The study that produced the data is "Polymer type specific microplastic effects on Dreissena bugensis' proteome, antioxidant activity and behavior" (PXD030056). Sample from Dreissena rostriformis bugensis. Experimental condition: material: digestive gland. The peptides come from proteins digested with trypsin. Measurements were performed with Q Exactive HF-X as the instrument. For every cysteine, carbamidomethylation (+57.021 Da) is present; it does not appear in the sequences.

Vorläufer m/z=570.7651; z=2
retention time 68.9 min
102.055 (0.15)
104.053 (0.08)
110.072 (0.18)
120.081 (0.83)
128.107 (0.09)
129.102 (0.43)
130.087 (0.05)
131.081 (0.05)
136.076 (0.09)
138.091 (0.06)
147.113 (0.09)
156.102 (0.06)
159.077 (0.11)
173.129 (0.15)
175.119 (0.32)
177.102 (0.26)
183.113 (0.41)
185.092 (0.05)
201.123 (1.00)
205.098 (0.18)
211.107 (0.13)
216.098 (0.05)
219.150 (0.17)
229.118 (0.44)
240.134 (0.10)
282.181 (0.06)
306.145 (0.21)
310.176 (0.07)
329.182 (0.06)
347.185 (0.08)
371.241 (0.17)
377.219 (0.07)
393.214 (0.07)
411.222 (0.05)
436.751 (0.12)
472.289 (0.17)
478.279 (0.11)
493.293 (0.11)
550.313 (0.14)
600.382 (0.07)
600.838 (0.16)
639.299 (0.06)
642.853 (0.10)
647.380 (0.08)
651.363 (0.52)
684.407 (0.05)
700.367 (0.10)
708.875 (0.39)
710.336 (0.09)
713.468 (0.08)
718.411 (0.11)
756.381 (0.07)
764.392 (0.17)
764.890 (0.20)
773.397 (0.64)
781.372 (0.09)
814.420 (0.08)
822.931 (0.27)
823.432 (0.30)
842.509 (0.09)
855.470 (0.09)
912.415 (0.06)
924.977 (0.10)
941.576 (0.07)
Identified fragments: 147.113 [y1+], 639.299 [y5+], 710.336 [y6+], 781.372 [y7+], 912.415 [y8+], 229.118 [b2+], 129.102 [y1-H2O+], 130.087 [y1-NH3+], 329.182 [y3-H2O+], 211.107 [b2-H2O+], 201.123 [a2+], 306.145 [internal AAY], 102.055 [Imm-E], 104.053 [Imm-M], 136.076 [Imm-Y]
First choice: IDMAAYEEAK [very high]
PTMs: none; Mass error: -1.1 ppm; Bond coverage: 5 of 9; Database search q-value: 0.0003; From protein: Alanine--tRNA ligase (DPMN_169393, A0A9D4DV47); Position in protein: 276-285; Measured neutral mass: 1139.516 Da; Stretches of unproven order: I1-D2, Y6-A9